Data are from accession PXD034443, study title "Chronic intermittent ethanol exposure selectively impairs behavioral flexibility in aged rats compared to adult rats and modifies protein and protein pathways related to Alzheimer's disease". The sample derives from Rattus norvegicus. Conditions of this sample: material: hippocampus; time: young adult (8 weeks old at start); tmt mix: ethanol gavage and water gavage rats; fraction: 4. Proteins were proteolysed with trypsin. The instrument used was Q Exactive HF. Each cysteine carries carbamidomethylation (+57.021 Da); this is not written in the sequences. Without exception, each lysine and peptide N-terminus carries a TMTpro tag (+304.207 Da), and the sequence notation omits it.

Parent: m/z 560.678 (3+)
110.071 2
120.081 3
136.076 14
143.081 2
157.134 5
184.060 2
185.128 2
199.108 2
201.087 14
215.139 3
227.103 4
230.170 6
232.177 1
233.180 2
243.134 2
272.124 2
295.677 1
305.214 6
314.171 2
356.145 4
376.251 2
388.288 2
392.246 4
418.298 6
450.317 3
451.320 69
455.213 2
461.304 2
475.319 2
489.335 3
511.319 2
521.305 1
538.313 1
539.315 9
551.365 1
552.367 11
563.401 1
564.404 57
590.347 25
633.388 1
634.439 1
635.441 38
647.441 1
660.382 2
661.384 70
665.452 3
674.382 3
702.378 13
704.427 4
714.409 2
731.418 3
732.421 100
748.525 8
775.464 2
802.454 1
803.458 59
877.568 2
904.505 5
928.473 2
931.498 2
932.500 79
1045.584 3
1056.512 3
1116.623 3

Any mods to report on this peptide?
No reportable modification.

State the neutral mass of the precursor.
(m/z − 1.00728) × 3 = 1679.012 Da.

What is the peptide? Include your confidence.
LGDAAAELAIK - 99%

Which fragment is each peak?
143.081 [AA internal] | 157.134 [LA-CO internal] | 185.128 [LA internal] | 201.087 [AE internal] | 215.139 [EL-CO internal] | 243.134 [EL internal] | 272.124 [AAE internal] | 305.214 [intact tag] | 314.171 [AEL internal] | 418.298 [b1] | 451.320 [y1] | 475.319 [b2] | 564.404 [y2] | 590.347 [b3] | 633.388 [a4] | 635.441 [y3] | 661.384 [b4] | 704.427 [a5] | 714.409 [b5-H2O] | 732.421 [b5] | 748.525 [y4] | 775.464 [a6] | 803.458 [b6] | 877.568 [y5] | 904.505 [a7] | 932.500 [b7] | 1045.584 [b8] | 1116.623 [b9]

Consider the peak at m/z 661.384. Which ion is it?
Assignment for m/z 661.384: b4, i.e. the first 4 residues (LGDA), charge 1+.

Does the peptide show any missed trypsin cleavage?
No site was missed.

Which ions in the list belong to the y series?
y1, y2, y3, y4 and y5.